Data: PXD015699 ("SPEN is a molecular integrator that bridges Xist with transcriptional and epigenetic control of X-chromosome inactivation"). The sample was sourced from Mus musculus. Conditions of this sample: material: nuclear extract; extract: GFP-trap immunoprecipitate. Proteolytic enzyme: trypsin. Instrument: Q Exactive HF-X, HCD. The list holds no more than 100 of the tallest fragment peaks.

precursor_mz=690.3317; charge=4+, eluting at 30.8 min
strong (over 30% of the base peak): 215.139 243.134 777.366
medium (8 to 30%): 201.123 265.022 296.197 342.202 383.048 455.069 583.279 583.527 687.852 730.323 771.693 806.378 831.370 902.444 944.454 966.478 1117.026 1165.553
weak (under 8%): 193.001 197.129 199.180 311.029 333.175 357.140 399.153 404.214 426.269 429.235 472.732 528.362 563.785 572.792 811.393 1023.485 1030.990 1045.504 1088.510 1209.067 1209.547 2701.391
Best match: LEVSPGDEQSNVETREESDEPKRK
Estimated confidence: 90%
Competing matches: none found
Molecular formula: C112H184N34O47 | Theoretical neutral mass: 2757.3053 Da | Matched intensity: 57% | Bonds covered: 10 of 23 | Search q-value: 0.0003 | Source protein: Guanine nucleotide-binding protein-like 3 (Gnl3, Q8CI11) | Species: Mus musculus | Order not shown by the fragments: L1-E2, S10-E13, T14-E20, P21-K24
Peaks accounted for:
mz,ion
215.139,a2
243.134,b2
342.202,b3
357.140,int. SPGD
399.153,int. PGDE
429.235,b4
528.362,y4
687.852,y11(2+)
777.366,y20(3+)
806.378,y21(3+)
902.444,y15(2+)
966.478,y16(2+)
1030.990,y17(2+)
1088.510,y18(2+)
1117.026,y19(2+)
1165.553,y20(2+)
1209.067,y21(2+)